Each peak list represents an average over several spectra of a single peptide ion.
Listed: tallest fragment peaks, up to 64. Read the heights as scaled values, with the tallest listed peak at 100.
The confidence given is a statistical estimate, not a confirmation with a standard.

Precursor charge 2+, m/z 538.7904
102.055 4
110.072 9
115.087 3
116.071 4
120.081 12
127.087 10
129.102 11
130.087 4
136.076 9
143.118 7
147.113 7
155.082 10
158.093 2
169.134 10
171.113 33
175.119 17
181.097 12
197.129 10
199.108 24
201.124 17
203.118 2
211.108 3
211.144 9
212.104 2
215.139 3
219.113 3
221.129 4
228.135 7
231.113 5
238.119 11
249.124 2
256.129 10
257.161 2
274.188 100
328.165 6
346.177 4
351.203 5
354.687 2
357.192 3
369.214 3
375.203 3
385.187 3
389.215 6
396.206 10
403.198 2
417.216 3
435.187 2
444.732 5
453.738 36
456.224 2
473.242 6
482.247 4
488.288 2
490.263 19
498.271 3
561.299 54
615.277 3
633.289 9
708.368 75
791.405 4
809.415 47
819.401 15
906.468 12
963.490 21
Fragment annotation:
175.119	y_1
274.188	y_2
389.215	y_3
490.263	y_4
561.299	y_5
708.368	y_6
354.687	y_6^2
809.415	y_7
906.468	y_8
453.738	y_8^2
963.490	y_9
482.247	y_9^2
171.113	b_2
369.214	b_4
158.093	y_1-17
257.161	y_2-17
346.177	y_6-17^2
791.405	y_7-18
396.206	y_7-18^2
444.732	y_8-18^2
351.203	b_4-18
498.271	b_5-18
143.118	a_2
127.087	int GP-28
155.082	int GP
181.097	int PT-18
199.108	int PT
219.113	int FA
221.129	int TF-28
231.113	int TF-18
238.119	int GPT-18
249.124	int TF
256.129	int GPT
403.198	int GPTF
417.216	int PTFA
435.187	int FATD
633.289	int PTFATD
120.081	immonium F
Leading candidate: LGPTFATDVR
ID confidence: near certain
Theoretical neutral mass: 1075.5662 Da; Share of listed intensity explained: 79%; Bond coverage: 9 of 9; Stretches of unproven order: none

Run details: Material from Escherichia coli was analysed. Ions fragmented via HCD.